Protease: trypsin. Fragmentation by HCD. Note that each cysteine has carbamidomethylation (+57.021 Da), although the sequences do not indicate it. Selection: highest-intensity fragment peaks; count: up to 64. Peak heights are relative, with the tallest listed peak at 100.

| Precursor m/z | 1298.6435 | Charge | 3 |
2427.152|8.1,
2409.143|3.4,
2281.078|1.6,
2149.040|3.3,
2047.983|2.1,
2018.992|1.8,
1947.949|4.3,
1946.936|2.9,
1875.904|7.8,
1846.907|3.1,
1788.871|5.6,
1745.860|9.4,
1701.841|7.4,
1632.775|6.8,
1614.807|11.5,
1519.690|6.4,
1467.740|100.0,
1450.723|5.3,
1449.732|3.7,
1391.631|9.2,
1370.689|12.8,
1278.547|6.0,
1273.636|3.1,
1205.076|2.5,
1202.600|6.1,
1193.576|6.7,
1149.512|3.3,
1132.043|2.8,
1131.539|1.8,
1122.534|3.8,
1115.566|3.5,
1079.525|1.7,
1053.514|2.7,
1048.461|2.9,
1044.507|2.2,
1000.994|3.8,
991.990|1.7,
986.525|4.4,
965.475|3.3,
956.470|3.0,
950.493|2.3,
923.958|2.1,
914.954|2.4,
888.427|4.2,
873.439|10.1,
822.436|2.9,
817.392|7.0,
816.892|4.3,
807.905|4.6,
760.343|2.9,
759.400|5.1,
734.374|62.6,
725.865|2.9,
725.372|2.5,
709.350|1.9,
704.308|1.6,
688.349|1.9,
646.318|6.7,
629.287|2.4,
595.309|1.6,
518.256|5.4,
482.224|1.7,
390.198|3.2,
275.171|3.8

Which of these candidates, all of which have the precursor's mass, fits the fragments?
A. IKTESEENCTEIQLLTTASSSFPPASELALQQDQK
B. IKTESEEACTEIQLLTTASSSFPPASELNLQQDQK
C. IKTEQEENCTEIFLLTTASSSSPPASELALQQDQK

Answer: B
Series b and y, matched ions: 12 for A, 39 for B and 5 for C.

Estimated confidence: 99%
Peak assignments:
  275.171 y2
  390.198 y3
  482.224 PPASE internal
  518.256 y4
  595.309 PPASEL internal
  629.287 y5-17
  646.318 y5
  688.349 b6
  725.372 y13-18^2+
  725.865 y13-17^2+
  734.374 y13^2+
  759.400 y6
  760.343 b13^2+
  807.905 y14^2+
  816.892 b14^2+
  817.392 b7
  873.439 y7
  888.427 b8
  914.954 b16-18^2+
  923.958 b16^2+
  965.475 b17-18^2+
  986.525 y8
  1000.994 b18-18^2+
  1044.507 b19-18^2+
  1048.461 b9
  1053.514 b19^2+
  1115.566 y9
  1131.539 b21-18^2+
  1132.043 b21-17^2+
  1149.512 b10
  1202.600 y10
  1205.076 b22-18^2+
  1273.636 y11
  1278.547 b11
  1370.689 y12
  1391.631 b12
  1449.732 y13-18
  1450.723 y13-17
  1467.740 y13
  1519.690 b13
  1614.807 y14
  1632.775 b14
  1701.841 y15
  1745.860 b15
  1788.871 y16
  1846.907 b16
  1875.904 y17
  1946.936 y18
  1947.949 b17
  2018.992 b18
  2047.983 y19
  2149.040 y20
  2409.143 b22-18
  2427.152 b22